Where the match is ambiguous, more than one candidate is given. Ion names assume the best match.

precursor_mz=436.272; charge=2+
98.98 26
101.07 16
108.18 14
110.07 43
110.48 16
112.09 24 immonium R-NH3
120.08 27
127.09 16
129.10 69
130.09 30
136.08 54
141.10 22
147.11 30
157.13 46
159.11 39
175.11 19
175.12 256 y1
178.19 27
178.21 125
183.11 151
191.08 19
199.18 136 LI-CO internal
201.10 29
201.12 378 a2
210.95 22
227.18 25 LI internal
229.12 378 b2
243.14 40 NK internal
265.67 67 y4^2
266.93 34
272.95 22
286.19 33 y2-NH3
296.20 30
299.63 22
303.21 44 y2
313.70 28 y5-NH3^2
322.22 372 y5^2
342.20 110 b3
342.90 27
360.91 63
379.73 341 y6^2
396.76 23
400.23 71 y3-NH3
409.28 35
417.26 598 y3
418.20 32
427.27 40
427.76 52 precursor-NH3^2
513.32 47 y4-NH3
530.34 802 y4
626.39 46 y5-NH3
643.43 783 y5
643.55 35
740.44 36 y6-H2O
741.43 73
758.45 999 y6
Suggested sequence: LDLINKR (prob. 0.99)
Mods: none | Formula: C38H70N12O11 | Monoisotopic mass: 870.5287 Da | Intensity explained: 82%

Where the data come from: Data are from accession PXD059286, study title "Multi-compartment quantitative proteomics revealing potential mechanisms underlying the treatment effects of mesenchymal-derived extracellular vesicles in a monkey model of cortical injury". Organism of origin: Macaca mulatta. Conditions of this sample: material: depleted plasma; health: cortical injury of primary motor cortex; time: 14 days after injury (before second infusion). Digestion was done with trypsin. Mass spectrometer Orbitrap Fusion Lumos, fragmentation HCD.